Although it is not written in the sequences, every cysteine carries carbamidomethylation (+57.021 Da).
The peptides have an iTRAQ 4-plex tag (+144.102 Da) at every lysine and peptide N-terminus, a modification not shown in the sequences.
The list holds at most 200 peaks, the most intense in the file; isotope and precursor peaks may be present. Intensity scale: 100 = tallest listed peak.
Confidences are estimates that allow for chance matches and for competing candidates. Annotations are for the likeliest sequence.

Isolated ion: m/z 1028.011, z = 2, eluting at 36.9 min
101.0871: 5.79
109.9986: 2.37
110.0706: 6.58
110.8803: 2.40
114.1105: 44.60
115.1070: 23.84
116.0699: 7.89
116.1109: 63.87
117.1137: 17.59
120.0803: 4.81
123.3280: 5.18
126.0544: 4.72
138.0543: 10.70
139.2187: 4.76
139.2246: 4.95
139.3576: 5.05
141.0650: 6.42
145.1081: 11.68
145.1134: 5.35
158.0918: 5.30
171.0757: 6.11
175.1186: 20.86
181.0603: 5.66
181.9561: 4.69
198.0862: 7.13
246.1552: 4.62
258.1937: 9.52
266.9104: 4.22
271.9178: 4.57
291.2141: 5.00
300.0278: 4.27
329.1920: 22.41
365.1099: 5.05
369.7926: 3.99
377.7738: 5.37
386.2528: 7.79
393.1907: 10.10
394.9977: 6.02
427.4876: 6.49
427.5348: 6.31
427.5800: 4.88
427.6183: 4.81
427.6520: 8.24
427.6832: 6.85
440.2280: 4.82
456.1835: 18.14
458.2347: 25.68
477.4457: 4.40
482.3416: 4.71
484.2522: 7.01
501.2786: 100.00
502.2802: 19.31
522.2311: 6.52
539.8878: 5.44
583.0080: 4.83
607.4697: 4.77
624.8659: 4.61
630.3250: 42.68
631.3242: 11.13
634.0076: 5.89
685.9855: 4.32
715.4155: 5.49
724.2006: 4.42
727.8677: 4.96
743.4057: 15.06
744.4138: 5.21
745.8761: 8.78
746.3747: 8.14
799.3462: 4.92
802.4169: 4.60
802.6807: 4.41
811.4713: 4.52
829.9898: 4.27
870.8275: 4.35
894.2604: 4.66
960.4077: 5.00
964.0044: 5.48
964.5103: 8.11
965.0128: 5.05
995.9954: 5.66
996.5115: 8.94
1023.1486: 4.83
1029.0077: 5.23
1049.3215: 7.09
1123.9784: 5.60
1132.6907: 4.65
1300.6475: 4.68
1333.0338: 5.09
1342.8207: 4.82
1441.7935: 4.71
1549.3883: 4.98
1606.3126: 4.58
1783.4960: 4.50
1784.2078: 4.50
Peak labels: b3 501.2786; reporter ion 116.1109; reporter ion 114.1105; b4 630.3250; y4-CH4SO 458.2347; reporter ion 115.1070; y3-CH4SO 329.1920; y1 175.1186; b3 iso1 502.2802; reporter ion 117.1137; b5 743.4057; intact tag 145.1081; b4 iso1 631.3242; y3 393.1907; b1 258.1937; b2 386.2528; b3-NH3 484.2522; y4 522.2311; a5 715.4155; y1-NH3 158.0918; b5 iso1 744.4138; y2 246.1552
Sequences that fit:
#1 LQDEIQNM(+15.99)KEEM(+15.99)AR, probability 99%
PTMs: oxidation on M8 and oxidation on M12
Chemical formula: C78[13C]6H143N23[15N]2O30S2
Monoisotopic mass: 2054.0016 Da
Explained intensity: 55%
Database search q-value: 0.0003
Organism: Homo sapiens

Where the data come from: The material is from Homo sapiens. Experimental condition: material: brain vessel tissue; groups in itraq mix: control and three intracranial aneurysm subgroups (pooled). Digestion was done with trypsin. The instrument was LTQ Orbitrap, and the fragmentation method was HCD.